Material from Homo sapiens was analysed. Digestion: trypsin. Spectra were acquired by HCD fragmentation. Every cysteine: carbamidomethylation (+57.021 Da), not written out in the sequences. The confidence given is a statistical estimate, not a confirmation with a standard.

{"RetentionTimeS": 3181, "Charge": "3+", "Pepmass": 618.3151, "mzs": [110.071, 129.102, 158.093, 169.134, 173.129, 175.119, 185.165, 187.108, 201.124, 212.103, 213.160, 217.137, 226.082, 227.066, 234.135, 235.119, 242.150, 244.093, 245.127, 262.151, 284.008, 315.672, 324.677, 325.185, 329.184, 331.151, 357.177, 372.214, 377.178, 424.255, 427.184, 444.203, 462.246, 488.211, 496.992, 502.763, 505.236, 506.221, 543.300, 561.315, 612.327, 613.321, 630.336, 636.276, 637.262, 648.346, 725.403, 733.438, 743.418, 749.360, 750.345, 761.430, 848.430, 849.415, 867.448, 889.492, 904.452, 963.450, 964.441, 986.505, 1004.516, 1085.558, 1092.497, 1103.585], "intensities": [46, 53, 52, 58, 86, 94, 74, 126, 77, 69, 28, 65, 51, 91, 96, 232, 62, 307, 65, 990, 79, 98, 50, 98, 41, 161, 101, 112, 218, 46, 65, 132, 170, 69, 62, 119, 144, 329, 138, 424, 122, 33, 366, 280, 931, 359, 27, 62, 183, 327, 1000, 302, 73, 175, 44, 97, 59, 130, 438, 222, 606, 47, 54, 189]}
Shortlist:
* HPNIVSLQDVLMQ(deam)DSR	99%
Chemical formula: C78H129N23O27S; Calculated monoisotopic mass: 1851.9149 Da; Mass error: +4.6 ppm; Intensity explained: 82%; Cleavages seen: 13 of 15; Observed mass: 1851.923 Da
Fragment ions: 175.12 is y1, 262.15 is y2, 377.18 is y3, 506.22 is y4, 637.26 is y5, 750.35 is y6, 849.42 is y7, 964.44 is y8, 1092.50 is y9, 235.12 is b2, 462.25 is b4, 561.32 is b5, 648.35 is b6, 324.68 is b6++, 761.43 is b7, 889.49 is b8, 1004.52 is b9, 502.76 is b9++, 1103.59 is b10, 158.09 is y1-NH3, 245.13 is y2-NH3, 488.21 is y4-H2O, 331.15 is b3-H2O, 543.30 is b5-H2O, 630.34 is b6-H2O, 315.67 is b6-H2O++, 743.42 is b7-H2O, 372.21 is b7-H2O++, 986.51 is b9-H2O, 733.44 is a7, 173.13 is int(SL-CO), 185.17 is int(IV-CO), 187.11 is int(VS), 201.12 is int(SL), 212.10 is int(PN), 213.16 is int(IV), 242.15 is int(LQ), 244.09 is int(QD), 325.19 is int(PNI), 329.18 is int(SLQ), 357.18 is int(LQD), 424.26 is int(PNIV), 110.07 is Imm-H